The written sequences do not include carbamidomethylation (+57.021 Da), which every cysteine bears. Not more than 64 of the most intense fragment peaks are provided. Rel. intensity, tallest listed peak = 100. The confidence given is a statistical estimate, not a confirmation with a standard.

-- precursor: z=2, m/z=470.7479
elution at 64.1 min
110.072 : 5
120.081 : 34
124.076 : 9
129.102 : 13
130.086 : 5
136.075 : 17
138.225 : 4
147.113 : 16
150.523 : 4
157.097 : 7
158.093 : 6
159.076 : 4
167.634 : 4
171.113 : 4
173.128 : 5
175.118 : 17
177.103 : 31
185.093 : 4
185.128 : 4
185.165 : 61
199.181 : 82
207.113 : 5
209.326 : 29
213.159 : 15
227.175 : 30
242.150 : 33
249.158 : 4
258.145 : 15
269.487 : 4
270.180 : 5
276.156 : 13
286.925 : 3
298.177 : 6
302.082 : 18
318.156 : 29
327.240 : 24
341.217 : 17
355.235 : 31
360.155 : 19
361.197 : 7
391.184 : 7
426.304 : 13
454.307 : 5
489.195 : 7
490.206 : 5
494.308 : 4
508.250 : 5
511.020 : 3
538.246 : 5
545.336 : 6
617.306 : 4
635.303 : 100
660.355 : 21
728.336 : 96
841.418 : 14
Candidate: VLGYFEGR [very strong]
Modified residues: none
Calculated mass: 939.4814 Da
Matched intensity: 29%
Bond coverage: 5 of 7
From protein: ABC transporter permease (BSQ49_07810, A0A3S6QV14)
Organism: Liquorilactobacillus hordei
Marked peaks: {"Imm-F": 120.081, "Imm-Y": 136.075, "y1-NH3": 158.093, "y1": 175.118, "a2": 185.165, "b2": 213.159, "b3": 270.180, "y4": 508.250, "y6": 728.336, "y7": 841.418}

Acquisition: Sample conditions: organism: Liquorilactobacillus hordei; strain: TMW 1.1822; material: whole culture cells; treatment: none (single culture); time: 10 hour; medium: water kefir medium. The proteins were cleaved with trypsin. For these measurements the instrument was Q Exactive HF and fragmentation was done by HCD.